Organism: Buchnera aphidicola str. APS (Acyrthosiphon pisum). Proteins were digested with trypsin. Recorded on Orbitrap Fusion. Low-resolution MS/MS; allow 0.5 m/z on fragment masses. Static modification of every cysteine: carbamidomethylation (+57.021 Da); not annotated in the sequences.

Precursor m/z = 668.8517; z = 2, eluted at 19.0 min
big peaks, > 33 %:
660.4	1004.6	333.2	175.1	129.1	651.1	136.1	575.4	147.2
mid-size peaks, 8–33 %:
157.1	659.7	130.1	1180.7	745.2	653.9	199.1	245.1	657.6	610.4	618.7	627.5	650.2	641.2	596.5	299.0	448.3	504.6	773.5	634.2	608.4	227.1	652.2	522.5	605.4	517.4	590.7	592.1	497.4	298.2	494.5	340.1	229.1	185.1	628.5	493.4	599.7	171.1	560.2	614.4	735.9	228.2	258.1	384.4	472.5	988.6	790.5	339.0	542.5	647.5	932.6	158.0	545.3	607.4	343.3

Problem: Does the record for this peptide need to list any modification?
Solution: No, nothing to report.

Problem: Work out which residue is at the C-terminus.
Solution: It is arginine (R).

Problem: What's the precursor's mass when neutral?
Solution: Evaluating 2 × (m/z − 1.00728) gives 1335.689 Da.

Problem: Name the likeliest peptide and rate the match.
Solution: RSGVVQYVDASR (secure)

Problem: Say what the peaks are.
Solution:
- 129.1: a1
- 136.1: immonium Y
- 157.1: y1-18
- 175.1: y1
- 227.1: b2-17
- 333.2: y3
- 448.3: y4
- 610.4: b6-17
- 627.5: b6
- 773.5: b7-17
- 790.5: b7
- 1004.6: b9
- 1180.7: y11